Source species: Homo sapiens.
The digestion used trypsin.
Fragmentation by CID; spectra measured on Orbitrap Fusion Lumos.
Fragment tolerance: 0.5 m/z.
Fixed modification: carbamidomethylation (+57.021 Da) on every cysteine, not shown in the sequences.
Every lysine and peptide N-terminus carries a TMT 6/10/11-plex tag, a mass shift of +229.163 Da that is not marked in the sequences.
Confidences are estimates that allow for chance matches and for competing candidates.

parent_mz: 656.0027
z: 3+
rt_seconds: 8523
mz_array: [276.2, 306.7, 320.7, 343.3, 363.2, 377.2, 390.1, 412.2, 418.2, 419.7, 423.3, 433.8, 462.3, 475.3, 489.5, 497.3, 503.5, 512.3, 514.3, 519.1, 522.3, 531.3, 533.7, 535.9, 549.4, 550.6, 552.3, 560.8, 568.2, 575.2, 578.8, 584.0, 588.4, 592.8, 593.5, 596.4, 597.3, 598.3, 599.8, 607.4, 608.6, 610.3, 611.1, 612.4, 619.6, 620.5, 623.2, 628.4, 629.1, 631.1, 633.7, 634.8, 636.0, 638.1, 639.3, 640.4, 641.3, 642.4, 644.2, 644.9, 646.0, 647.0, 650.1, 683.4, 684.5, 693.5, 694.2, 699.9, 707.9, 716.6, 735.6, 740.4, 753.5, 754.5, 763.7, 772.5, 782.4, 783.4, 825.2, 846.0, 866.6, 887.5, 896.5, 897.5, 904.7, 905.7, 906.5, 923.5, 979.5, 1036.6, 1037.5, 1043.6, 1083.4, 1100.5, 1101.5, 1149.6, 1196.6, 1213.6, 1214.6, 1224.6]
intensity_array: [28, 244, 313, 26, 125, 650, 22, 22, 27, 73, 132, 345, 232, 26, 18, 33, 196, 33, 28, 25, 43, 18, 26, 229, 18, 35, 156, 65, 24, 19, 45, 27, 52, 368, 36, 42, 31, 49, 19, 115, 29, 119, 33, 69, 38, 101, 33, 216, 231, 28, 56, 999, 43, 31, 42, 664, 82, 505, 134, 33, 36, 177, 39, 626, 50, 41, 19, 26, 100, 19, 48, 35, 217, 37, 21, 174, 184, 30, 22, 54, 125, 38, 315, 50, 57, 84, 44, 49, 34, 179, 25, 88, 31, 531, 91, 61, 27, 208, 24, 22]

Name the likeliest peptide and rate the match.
{"LCHLLGM[+15.9949]NVMEFTR": "very strong, 99%"}

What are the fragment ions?
276.2 is y2, 423.3 is y3, 552.3 is y4, 683.4 is y5, 782.4 is y6, 1043.6 is y8, 522.3 is y8++, 1100.5 is y9, 1213.6 is y10, 607.4 is y10++, 343.3 is b1, 640.4 is b3, 320.7 is b3++, 753.5 is b4, 377.2 is b4++, 866.6 is b5, 433.8 is b5++, 923.5 is b6, 462.3 is b6++, 535.9 is b7++, 592.8 is b8++, 642.4 is b9++, 707.9 is b10++, 772.5 is b11++, 846.0 is b12++, 475.3 is a2, 612.4 is a3, 896.5 is y7 or b13++, 641.3 is b3 isotope, 684.5 is y5 isotope, 754.5 is b4 isotope, 783.4 is y6 isotope, 1101.5 is y9 isotope, 1214.6 is y10 isotope

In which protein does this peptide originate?
Myosin-10 (MYH10, P35580), residues 381 to 394.

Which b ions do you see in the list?
b1, b3, b4, b5, b6, b7, b8, b9, b10, b11 and b12.